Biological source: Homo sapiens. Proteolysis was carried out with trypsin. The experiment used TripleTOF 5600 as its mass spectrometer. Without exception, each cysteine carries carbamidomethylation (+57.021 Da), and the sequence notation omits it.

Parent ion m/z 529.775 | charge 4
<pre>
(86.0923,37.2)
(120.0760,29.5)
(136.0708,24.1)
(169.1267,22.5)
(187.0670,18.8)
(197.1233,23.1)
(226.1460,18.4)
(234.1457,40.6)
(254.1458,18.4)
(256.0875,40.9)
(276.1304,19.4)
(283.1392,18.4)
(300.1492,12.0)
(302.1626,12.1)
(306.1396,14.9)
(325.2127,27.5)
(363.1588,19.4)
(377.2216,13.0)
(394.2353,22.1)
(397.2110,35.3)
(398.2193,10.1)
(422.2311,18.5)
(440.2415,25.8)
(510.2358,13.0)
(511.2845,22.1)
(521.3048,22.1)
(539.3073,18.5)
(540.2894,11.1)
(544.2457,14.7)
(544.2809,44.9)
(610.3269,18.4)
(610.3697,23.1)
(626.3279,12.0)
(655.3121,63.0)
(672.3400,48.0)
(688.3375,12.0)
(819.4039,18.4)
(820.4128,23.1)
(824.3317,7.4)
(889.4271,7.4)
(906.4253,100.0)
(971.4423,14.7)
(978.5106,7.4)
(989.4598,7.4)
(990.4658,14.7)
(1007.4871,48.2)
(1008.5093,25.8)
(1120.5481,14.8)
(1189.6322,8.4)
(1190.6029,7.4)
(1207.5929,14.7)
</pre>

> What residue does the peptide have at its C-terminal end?
Residue: lysine (K).

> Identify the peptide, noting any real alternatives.
VGPVSVAIDASLTSFQFYSK
Conf.: 0.99

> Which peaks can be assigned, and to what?
234.1457 y2, 254.1458 b3, 397.2110 y3, 510.2358 SFQF internal, 521.3048 b6-H2O, 544.2809 y4, 655.3121 y5-NH3, 672.3400 y5, 688.3375 y12-H2O^2+, 819.4039 y6, 906.4253 y7, 978.5106 b11-H2O, 989.4598 y8-H2O, 990.4658 y8-NH3, 1007.4871 y8, 1120.5481 y9, 1207.5929 y10